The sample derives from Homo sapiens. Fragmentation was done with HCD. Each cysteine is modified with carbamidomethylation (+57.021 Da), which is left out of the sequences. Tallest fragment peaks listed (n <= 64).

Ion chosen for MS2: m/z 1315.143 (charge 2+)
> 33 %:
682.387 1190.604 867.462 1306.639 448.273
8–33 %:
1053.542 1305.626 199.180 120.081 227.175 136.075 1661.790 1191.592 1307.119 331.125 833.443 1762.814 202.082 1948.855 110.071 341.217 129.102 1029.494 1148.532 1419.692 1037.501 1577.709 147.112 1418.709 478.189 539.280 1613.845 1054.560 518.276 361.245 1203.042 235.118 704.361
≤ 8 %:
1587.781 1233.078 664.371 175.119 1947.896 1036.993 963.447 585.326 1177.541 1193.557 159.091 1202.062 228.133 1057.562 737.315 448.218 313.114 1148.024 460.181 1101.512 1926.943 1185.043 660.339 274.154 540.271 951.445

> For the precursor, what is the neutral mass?
That works out to 2628.271 Da: (m/z − 1.00728) × 2.

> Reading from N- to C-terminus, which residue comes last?
K, that is, lysine.

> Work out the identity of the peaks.
147.112 (y1), 361.245 (y3), 448.273 (y4), 585.326 (y5), 682.387 (y6), 867.462 (y8), 1053.542 (y9), 1190.604 (y10), 1305.626 (y11), 1418.709 (y12), 1661.790 (y14), 1036.993 (y17^2+), 1101.512 (y18^2+), 1202.062 (y20^2+), 227.175 (b2), 341.217 (b3), 704.361 (b6), 1762.814 (b14), 1947.896 (b16), 129.102 (y1-H2O), 664.371 (y6-H2O), 1587.781 (y13-NH3), 539.280 (b5-H2O), 540.271 (b5-NH3), 951.445 (b8-NH3), 1193.557 (b10-H2O), 1233.078 (b21-H2O^2+), 199.180 (a2), 1306.639 (prec-NH3^2+), 202.082 (internal NS), 228.133 (internal IN), 235.118 (internal PH), 313.114 (internal NSE-H2O), 331.125 (internal NSE), 478.189 (internal NSEF), 110.071 (imm H), 120.081 (imm F), 136.075 (imm Y), 159.091 (imm W), 1037.501 (y17^2+ isotope)

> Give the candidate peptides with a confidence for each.
LINSEFYTGWLDHWGQPHSTIK
Est. probability: 99%

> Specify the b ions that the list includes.
b2, b3, b6, b14 and b16.

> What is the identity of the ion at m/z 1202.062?
m/z 1202.062: y20^2+, the last 20 residues (NSEFYTGWLDHWGQPHSTIK), charge 2+.

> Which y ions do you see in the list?
y1, y3, y4, y5, y6, y8, y9, y10, y11, y12, y14, y17, y18 and y20.